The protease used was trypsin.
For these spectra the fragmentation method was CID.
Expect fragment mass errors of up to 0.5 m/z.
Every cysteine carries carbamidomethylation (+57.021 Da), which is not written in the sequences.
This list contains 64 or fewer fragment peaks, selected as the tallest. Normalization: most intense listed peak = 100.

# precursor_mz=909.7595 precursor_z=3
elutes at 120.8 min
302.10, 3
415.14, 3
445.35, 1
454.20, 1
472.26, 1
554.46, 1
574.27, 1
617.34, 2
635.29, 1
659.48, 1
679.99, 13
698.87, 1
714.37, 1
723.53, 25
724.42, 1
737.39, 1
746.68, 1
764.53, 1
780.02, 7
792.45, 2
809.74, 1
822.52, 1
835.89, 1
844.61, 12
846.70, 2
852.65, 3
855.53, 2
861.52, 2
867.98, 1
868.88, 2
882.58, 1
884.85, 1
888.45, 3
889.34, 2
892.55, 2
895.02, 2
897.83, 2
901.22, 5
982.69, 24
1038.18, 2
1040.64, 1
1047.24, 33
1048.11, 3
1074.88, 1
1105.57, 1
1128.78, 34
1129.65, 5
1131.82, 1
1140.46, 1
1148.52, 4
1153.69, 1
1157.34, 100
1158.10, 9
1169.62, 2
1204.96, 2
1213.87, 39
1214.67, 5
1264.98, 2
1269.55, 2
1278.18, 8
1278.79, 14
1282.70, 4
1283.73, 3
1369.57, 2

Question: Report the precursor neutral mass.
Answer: Computed: 2726.257 Da. Method: (m/z − 1.00728) × 3.

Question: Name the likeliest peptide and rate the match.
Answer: TAELGYEYIELSPREDFCPFYK, almost certain

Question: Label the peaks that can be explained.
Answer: y18^2+ = 1157.34, y19^2+ = 1213.87, y17^2+ = 1128.78, y16^2+ = 1047.24, y11^2+ = 723.53, y15^2+ = 982.69, y10^2+ = 679.99, y13^2+ = 844.61, y20^2+ = 1278.18, y12^2+ = 780.02, y14^2+ = 901.22, b4 = 415.14, y20^3+ = 852.65, b3 = 302.10, b12 = 1369.57, y16-H2O^2+ = 1038.18

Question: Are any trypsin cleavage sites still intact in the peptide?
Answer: The sequence shows 1: after R14.

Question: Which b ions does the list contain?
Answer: b3, b4 and b12.